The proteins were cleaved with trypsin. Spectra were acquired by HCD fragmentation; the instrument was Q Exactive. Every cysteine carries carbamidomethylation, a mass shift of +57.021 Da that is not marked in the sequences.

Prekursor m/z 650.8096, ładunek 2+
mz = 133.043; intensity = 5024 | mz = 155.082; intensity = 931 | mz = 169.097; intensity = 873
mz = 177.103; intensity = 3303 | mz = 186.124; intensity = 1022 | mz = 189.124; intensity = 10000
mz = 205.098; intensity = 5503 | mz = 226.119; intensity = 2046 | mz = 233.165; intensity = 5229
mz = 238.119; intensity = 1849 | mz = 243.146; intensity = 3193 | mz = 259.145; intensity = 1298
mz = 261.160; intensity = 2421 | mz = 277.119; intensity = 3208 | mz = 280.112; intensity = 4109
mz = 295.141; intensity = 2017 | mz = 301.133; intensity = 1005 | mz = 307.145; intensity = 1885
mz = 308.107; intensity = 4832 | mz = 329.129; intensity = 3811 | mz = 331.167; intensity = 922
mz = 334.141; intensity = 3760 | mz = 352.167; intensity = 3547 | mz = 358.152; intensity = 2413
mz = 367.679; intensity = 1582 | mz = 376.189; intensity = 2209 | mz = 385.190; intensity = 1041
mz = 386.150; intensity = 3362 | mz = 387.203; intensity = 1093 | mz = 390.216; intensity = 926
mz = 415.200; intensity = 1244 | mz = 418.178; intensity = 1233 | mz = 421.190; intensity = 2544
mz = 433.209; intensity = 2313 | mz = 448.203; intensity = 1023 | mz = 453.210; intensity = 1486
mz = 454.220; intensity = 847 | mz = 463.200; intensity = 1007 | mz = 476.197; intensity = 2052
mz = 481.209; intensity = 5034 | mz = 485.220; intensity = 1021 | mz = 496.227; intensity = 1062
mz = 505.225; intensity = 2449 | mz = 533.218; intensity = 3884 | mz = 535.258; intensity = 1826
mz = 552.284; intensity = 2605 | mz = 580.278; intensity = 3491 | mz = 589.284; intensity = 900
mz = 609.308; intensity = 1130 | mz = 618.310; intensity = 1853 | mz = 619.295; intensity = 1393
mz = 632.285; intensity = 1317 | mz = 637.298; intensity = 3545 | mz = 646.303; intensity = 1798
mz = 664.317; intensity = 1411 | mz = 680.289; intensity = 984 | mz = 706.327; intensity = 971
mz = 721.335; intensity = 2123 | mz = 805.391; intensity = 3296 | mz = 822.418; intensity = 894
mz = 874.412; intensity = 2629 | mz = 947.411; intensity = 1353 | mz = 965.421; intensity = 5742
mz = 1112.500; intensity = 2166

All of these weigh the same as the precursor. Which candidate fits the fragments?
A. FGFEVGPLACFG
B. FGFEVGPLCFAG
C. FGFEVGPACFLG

C

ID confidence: firm
Assigned peaks:
y2: 189.124
y4: 496.227
y6: 664.317
y7: 721.335
b2: 205.098
b3: 352.167
b4: 481.209
b5: 580.278
b6: 637.298
b8: 805.391
b9: 965.421
b10: 1112.500
b4-H2O: 463.200
b6-H2O: 619.295
b9-H2O: 947.411
a2: 177.103
a5: 552.284
a6: 609.308
internal-GPA: 226.119
internal-PAC: 329.129
internal-GFE: 334.141
internal-FEV: 376.189
internal-GPAC: 386.150
internal-CFL: 421.190
internal-GFEV: 433.209
internal-PACF: 476.197
internal-PACFL: 589.284
imm C(cam): 133.043